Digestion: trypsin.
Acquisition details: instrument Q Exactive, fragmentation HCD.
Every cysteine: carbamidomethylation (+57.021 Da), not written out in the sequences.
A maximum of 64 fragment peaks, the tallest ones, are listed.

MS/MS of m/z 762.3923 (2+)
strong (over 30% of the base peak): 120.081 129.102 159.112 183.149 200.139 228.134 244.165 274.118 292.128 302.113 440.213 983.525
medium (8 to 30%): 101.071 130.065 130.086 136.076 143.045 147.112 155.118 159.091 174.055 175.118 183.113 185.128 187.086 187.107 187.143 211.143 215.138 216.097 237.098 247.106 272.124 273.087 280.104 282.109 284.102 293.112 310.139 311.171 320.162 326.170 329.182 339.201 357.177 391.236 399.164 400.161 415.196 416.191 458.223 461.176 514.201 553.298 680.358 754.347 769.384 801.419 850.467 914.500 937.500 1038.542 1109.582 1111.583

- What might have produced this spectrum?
  - DWIATSGISTTFPK (0.99)

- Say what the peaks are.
  y1 147.11; y2 244.17; y3 391.24; y6 680.36; y8 850.47; y9 937.50; y10 1038.54; y11 1109.58; b2 302.11; b3 415.20; y1-H2O 129.10; y1-NH3 130.09; b2-H2O 284.10; a2 274.12; immonium F 120.08; immonium W 159.09

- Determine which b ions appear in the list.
  b2 and b3.